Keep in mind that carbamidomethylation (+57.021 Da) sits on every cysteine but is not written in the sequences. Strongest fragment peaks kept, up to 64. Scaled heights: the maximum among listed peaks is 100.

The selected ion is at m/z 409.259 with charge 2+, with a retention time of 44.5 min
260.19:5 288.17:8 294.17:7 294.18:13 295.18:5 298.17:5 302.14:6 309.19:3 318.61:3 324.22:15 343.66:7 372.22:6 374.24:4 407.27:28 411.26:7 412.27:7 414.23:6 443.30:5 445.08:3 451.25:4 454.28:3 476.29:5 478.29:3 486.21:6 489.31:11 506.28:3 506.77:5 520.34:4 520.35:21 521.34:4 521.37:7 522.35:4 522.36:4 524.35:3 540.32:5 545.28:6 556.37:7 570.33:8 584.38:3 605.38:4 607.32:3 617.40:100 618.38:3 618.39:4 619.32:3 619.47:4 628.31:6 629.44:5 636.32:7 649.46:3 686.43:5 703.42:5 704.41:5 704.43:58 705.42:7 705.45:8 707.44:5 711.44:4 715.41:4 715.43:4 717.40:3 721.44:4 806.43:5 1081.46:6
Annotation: 294.18 y2, 407.27 y3, 520.35 y4, 617.40 y5, 704.43 y6, 298.17 b3, 411.26 b4, 524.35 b5, 686.43 y6-H2O
Interpretation: ISPLLFK (0.99)
Explained intensity: 46%
From protein: Knr4/Smi1-like domain-containing protein (NEF87_004487, A0ABY6I0U5)
Residues: 321-327
Protein's organism: Candidatus Lokiarchaeum
Residues whose order the peaks leave open: F6-K7

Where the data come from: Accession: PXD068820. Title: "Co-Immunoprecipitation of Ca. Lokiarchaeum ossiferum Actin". Organism: Candidatus Lokiarchaeum ossiferum. Mild formaldehyde crosslinking, detergent lysis, anti-Lokiactin or IgG magnetic-bead IP; on-bead LysC/trypsin digestion, C18 StageTips; nanoLC (Aurora C18, 60 min gradient) on timsTOF HT in DDA-PASEF mode; FragPipe label-free quantification. Conditions of this sample: material: formaldehyde-crosslinked cell lysate; treatment: anti-Lokiactin antibody pull-down; extract: immunoprecipitation, on-bead digest. The enzyme used for digestion was trypsin. Measurements were performed with timsTOF HT as the instrument.